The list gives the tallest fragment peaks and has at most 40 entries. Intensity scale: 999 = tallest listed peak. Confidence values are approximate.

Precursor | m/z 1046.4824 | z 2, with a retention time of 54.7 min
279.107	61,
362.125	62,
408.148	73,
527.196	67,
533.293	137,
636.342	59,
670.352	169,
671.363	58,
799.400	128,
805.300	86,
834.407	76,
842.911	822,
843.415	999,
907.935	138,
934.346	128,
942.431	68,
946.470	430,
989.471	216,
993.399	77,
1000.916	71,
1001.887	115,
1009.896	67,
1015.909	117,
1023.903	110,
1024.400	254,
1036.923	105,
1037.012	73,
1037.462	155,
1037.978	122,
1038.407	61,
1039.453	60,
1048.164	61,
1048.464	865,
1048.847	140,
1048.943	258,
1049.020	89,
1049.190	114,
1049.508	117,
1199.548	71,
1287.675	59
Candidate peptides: {"DYEPADNELVFEHGEISK": "90%"}
Calculated mass: 2090.9433 Da
Precursor error: +3.3 ppm
Intensity explained: 49%
Bonds covered: 7 of 17
Precursor neutral mass: 2090.950 Da
Order taken from the database: D1-E3, P4-N7, L9-V10, G14-K18
Assignments:
279.107	61 "unknown",
362.125	62 "unknown",
408.148	73 "b3",
527.196	67 "unknown",
533.293	137 "y5",
636.342	59 "unknown",
670.352	169 "y6",
671.363	58 "unknown",
799.400	128 "y7",
805.300	86 "b7",
834.407	76 "y15-NH3 2+",
842.911	822 "y15 2+",
843.415	999 "y15 2+ isotope",
907.935	138 "unknown",
934.346	128 "b8",
942.431	68 "unknown",
946.470	430 "y8",
989.471	216 "unknown",
993.399	77 "unknown",
1000.916	71 "unknown",
1001.887	115 "unknown",
1009.896	67 "unknown",
1015.909	117 "unknown",
1023.903	110 "unknown",
1024.400	254 "unknown",
1036.923	105 "unknown",
1037.012	73 "unknown",
1037.462	155 "parent-H2O 2+",
1037.978	122 "parent-NH3 2+",
1038.407	61 "unknown",
1039.453	60 "unknown",
1048.164	61 "unknown",
1048.464	865 "unknown",
1048.847	140 "unknown",
1048.943	258 "unknown",
1049.020	89 "unknown",
1049.190	114 "unknown",
1049.508	117 "unknown",
1199.548	71 "unknown",
1287.675	59 "y11"

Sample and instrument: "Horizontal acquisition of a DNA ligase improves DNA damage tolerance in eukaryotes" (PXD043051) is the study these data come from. Taxon: Adineta vaga. The sample: material: whole animal soluble protein extract. Digestion: trypsin. MS/MS acquired on timsTOF Pro.